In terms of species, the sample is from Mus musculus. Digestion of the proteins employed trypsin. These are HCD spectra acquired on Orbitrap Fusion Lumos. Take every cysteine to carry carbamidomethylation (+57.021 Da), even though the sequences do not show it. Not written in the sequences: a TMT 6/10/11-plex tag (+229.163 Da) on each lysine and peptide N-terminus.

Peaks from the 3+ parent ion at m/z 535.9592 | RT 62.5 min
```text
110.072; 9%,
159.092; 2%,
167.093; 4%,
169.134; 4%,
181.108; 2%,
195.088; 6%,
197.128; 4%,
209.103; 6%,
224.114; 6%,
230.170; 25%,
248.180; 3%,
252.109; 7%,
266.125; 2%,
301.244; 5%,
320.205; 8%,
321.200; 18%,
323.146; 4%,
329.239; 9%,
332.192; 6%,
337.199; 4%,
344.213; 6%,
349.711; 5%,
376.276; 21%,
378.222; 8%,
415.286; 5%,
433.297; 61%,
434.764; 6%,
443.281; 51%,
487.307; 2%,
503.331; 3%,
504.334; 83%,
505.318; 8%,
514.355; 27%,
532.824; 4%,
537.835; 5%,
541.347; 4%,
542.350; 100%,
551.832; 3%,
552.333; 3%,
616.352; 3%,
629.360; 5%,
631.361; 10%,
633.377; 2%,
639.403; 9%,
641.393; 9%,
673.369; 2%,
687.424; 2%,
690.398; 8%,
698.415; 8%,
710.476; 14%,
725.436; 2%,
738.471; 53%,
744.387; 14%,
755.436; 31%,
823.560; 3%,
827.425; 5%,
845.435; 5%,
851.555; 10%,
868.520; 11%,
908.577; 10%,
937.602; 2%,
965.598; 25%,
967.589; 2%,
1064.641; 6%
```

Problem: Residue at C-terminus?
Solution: Lysine, symbol K.

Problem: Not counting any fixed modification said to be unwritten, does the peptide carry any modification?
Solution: No, nothing to report.

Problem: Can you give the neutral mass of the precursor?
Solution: 1604.856 Da, obtained as 3 × (m/z − 1.00728).

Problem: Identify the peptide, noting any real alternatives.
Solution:
* NVWDTAGQEK, 0.99

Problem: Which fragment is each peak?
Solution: 159.092 is imm W, 230.170 is intact tag, 344.213 is b1, 376.276 is y1, 415.286 is a2, 443.281 is b2, 487.307 is y2-H2O, 505.318 is y2, 616.352 is y3-NH3, 629.360 is b3, 633.377 is y3, 673.369 is y4-NH3, 690.398 is y4, 744.387 is b4, 827.425 is b5-H2O, 845.435 is b5

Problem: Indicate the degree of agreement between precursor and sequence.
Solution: -0.4 ppm, based on a calculated m/z of 535.9594.